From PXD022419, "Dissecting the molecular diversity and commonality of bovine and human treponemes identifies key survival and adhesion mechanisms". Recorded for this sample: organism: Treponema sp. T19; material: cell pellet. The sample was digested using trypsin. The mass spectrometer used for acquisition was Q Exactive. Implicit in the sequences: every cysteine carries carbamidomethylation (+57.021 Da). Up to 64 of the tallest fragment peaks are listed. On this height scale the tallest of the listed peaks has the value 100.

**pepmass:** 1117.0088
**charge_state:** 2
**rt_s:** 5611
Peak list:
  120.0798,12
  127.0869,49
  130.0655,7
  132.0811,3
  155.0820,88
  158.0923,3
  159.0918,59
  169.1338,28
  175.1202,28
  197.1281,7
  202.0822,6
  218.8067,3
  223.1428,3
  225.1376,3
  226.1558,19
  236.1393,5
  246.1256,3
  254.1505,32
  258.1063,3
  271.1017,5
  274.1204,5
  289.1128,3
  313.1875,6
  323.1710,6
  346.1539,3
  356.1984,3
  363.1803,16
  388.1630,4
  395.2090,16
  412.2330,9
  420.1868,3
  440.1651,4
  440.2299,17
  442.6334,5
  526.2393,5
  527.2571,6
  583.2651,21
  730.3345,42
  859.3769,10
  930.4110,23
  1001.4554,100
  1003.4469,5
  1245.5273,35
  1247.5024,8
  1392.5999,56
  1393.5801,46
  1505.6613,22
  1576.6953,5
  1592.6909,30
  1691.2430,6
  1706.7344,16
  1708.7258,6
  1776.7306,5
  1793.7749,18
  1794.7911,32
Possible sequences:
1. GPVWSNSLFEDAAEFGYGMR | 99%
Modifications: none
Chemical formula: C101H141N25O31S
Calculated mass: 2231.9946 Da
Cleavages seen: 16 of 19
Order not fixed by the main ion series: G1-P2, E10-D11, G18-M19
Labelled peaks: {"120.0798": "imm F", "127.0869": "a2", "155.0820": "b2", "158.0923": "y1-NH3", "159.0918": "imm W", "169.1338": "internal PV-CO", "175.1202": "y1", "197.1281": "internal PV", "202.0822": "internal SN", "226.1558": "a3", "236.1393": "b3-H2O", "246.1256": "internal WS-CO", "254.1505": "b3", "258.1063": "internal DAA", "271.1017": "internal SNS-H2O", "274.1204": "internal WS", "289.1128": "internal SNS", "346.1539": "y3-NH3", "363.1803": "y3", "388.1630": "internal WSN", "412.2330": "a4", "440.2299": "b4", "526.2393": "y4", "527.2571": "b5", "583.2651": "y5", "730.3345": "y6", "859.3769": "y7", "930.4110": "y8", "1001.4554": "y9", "1245.5273": "y11", "1392.5999": "y12", "1505.6613": "y13", "1592.6909": "y14", "1706.7344": "y15", "1776.7306": "y16-NH3", "1793.7749": "y16", "1794.7911": "y16 iso1"}